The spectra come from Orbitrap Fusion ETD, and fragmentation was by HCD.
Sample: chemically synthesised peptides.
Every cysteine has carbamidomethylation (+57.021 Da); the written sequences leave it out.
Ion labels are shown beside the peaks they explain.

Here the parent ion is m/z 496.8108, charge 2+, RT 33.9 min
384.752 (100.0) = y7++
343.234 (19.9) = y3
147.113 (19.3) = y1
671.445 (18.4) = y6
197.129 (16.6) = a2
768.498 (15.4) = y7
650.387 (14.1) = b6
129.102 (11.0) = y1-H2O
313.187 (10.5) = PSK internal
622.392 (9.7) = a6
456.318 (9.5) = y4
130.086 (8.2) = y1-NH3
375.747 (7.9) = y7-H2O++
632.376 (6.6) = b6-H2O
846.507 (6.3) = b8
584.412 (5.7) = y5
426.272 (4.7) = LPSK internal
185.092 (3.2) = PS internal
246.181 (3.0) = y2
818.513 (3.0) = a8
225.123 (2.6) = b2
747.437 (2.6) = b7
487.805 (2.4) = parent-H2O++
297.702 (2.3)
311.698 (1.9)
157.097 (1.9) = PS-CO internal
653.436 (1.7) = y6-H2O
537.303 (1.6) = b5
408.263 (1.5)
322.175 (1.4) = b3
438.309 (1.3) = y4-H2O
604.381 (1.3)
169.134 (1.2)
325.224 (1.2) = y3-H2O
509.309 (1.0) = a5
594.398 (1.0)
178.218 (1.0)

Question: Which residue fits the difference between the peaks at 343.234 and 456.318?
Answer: The step is 113.084; leucine or isoleucine (L/I) has residue mass 113.084 and matches it.

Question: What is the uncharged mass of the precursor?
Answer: Using (m/z − 1.00728) × 2, the mass is 991.607 Da.

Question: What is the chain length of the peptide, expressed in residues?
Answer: Residues: 9.

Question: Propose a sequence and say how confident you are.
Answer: (-17.03)-QLPSKLPVK, 99%

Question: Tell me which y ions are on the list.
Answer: y1, y2, y3, y4, y5, y6 and y7.